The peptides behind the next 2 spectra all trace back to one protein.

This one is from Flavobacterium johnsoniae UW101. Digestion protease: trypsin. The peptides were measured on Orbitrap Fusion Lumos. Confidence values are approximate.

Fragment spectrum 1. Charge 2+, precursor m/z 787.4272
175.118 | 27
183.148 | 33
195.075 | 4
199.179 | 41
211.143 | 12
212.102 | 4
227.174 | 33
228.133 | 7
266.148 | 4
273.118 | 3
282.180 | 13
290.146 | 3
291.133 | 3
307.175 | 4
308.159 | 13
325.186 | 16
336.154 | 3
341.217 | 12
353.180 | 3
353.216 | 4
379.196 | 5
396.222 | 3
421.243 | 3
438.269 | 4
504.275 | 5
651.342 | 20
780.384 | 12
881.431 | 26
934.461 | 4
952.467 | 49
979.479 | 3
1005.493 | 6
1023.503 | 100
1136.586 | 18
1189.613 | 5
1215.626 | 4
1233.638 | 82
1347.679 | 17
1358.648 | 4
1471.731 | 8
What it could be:
1. ILNPIAATEFTLDR: 99%
Explained peaks: 175.118 y1; 290.146 y2; 504.275 y4; 651.342 y5; 780.384 y6; 881.431 y7; 952.467 y8; 1023.503 y9; 1136.586 y10; 1233.638 y11; 1347.679 y12; 227.174 b2; 341.217 b3; 438.269 b4; 273.118 y2-NH3; 934.461 y8-H2O; 1005.493 y9-H2O; 1215.626 y11-H2O; 421.243 b4-NH3; 199.179 a2; 183.148 internal PI-CO; 211.143 internal PI; 212.102 internal NP; 228.133 internal LN; 282.180 internal PIA; 325.186 internal LNP; 353.216 internal PIAA; 396.222 internal NPIA

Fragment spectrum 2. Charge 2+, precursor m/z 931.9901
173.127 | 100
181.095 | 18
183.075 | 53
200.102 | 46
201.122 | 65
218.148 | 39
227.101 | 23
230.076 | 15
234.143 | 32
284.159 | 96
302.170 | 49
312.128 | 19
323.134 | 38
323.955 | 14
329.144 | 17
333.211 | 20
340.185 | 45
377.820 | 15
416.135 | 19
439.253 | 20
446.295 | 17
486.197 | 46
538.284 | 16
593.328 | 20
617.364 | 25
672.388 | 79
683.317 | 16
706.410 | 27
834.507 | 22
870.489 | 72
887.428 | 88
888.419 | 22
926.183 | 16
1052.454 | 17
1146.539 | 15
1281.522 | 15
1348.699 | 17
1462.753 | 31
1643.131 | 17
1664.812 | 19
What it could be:
1. SLTVNDANDVKIEFVAK: 99%
Explained peaks: 218.148 y2; 593.328 y5; 706.410 y6; 834.507 y7; 1348.699 y12; 1462.753 y13; 201.122 b2; 302.170 b3; 284.159 b3-H2O; 173.127 a2; 329.144 internal VND

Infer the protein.
Isocitrate dehydrogenase [NADP] (Fjoh_2181, A5FHV4).

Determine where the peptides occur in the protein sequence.
SLTVNDANDVKIEFVAK (188-204), ILNPIAATEFTLDR (517-530).

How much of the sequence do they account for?
covered=31; length=740 residues; coverage=4%